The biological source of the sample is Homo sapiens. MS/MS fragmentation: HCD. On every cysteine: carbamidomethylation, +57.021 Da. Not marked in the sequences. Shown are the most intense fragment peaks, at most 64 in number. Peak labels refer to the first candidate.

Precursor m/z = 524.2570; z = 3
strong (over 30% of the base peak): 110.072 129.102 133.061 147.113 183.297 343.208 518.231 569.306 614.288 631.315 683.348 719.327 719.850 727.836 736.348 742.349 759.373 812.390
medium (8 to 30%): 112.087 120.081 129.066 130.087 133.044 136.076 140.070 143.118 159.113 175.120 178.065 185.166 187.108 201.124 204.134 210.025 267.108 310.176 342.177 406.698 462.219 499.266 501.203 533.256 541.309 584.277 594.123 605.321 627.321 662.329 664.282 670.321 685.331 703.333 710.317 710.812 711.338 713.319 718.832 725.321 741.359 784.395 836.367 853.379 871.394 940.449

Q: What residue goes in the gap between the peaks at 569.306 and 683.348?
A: The peaks are 114.042 apart, matching asparagine (N) with residue mass 114.043.

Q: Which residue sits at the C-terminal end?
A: That is asparagine (N).

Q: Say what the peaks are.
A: imm R-NH3 at 112.087 | y1 at 133.061 | a2 at 159.113 | b2 at 187.108 | b6++ at 342.177 | b3 at 343.208 | b7++ at 406.698 | b8-NH3++ at 462.219 | internal-LRND at 499.266 | y4-NH3 at 501.203 | y4 at 518.231 | a5 at 541.309 | b5 at 569.306 | b10++ at 605.321 | y5-NH3 at 614.288 | y5 at 631.315 | b6 at 683.348 | b12-NH3++ at 711.338 | b12++ at 719.850 | y12-NH3++ at 727.836 | y12++ at 736.348 | y6-H2O at 741.359 | y6-NH3 at 742.349 | y6 at 759.373 | a7 at 784.395 | b7 at 812.390 | y7-NH3 at 871.394 | b8 at 940.449

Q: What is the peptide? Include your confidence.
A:
  VSRPENEQLRNDN (high, 99%)

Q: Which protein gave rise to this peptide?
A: Protein LSM14 homolog A (LSM14A, Q8ND56), residues 244 to 256.

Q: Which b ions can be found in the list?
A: b2, b3, b5, b6, b7, b8, b10 and b12.

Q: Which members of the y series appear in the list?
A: y1, y4, y5, y6 and y12.

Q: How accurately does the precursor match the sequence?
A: With a calculated m/z of 524.2571, the error comes to -0.2 ppm.